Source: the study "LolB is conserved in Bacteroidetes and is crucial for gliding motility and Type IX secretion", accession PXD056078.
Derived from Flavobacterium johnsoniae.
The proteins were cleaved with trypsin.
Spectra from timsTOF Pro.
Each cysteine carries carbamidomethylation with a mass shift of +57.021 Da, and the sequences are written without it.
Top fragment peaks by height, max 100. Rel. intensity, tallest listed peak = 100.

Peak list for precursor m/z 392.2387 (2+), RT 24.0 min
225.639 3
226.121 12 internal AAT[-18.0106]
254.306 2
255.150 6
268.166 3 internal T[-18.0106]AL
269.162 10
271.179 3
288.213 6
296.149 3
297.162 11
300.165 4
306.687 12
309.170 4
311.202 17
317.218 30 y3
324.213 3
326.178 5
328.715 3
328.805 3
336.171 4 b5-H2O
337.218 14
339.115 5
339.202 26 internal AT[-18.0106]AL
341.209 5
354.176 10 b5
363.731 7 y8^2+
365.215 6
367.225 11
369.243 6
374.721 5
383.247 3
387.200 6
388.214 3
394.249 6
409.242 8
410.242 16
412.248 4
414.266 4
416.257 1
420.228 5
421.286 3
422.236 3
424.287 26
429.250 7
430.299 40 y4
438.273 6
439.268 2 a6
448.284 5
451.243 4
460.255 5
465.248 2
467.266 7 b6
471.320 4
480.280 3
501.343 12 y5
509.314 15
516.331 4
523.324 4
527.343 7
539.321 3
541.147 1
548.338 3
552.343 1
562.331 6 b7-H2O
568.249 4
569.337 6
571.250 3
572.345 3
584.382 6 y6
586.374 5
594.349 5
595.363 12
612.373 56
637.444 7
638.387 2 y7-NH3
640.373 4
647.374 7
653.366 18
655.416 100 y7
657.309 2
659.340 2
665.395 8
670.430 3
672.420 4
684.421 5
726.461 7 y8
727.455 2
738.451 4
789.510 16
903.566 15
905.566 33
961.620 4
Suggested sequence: GAAT[-18.0106]ALLGK (0.90)
Explained intensity: 34% | Cleavages seen: 6 of 8 | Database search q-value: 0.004 | From protein: Starch-binding associating with outer membrane (SAMN05444388_101373, A0A1M5GES7) | Species: Flavobacterium johnsoniae